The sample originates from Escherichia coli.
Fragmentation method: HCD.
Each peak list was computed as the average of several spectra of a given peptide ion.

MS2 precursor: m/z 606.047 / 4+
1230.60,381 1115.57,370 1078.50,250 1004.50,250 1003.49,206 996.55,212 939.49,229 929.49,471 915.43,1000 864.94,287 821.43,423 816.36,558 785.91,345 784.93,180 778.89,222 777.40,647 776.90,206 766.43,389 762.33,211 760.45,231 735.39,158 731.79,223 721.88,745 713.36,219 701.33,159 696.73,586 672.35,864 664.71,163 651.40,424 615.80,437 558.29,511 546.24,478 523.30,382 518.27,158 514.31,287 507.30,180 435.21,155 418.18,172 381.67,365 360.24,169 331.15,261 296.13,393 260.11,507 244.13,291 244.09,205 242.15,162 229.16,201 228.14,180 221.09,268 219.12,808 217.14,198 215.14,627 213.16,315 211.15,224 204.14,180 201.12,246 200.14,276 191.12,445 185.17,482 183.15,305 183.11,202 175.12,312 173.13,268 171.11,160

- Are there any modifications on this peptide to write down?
  No, there is none to report.

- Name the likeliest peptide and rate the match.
  MQASQFSAQVLDWYDKYGRK
Certainty: very high
Runners-up: nothing close

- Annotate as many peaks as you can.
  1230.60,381[y9] 1115.57,370[y8] 1078.50,250[b10] 1004.50,250[n/a] 1003.49,206[n/a] 996.55,212[n/a] 939.49,229[n/a] 929.49,471[y7] 915.43,1000[n/a] 864.94,287[y14^2] 821.43,423[y13^2] 816.36,558[n/a] 785.91,345[y12^2] 784.93,180[n/a] 778.89,222[n/a] 777.40,647[y12-NH3^2] 776.90,206[y12-H2O^2] 766.43,389[y6] 762.33,211[b7-H2O] 760.45,231[n/a] 735.39,158[n/a] 731.79,223[n/a] 721.88,745[y11^2] 713.36,219[y11-NH3^2] 701.33,159[n/a] 696.73,586[n/a] 672.35,864[y10^2] 664.71,163[n/a] 651.40,424[y5] 615.80,437[y9^2] 558.29,511[y8^2] 546.24,478[b5] 523.30,382[y4] 518.27,158[n/a] 514.31,287[n/a] 507.30,180[n/a] 435.21,155[n/a] 418.18,172[b4] 381.67,365[n/a] 360.24,169[y3] 331.15,261[b3] 296.13,393[n/a] 260.11,507[b2] 244.13,291[internal-DK] 244.09,205[n/a] 242.15,162[n/a] 229.16,201[n/a] 228.14,180[internal-QV] 221.09,268[internal-YG] 219.12,808[n/a] 217.14,198[n/a] 215.14,627[n/a] 213.16,315[internal-VL] 211.15,224[n/a] 204.14,180[n/a] 201.12,246[n/a] 200.14,276[internal-QV-CO] 191.12,445[n/a] 185.17,482[internal-VL-CO] 183.15,305[n/a] 183.11,202[n/a] 175.12,312[n/a] 173.13,268[n/a] 171.11,160[n/a]

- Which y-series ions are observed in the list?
  y3, y4, y5, y6, y7, y8, y9, y10, y11, y12, y13 and y14.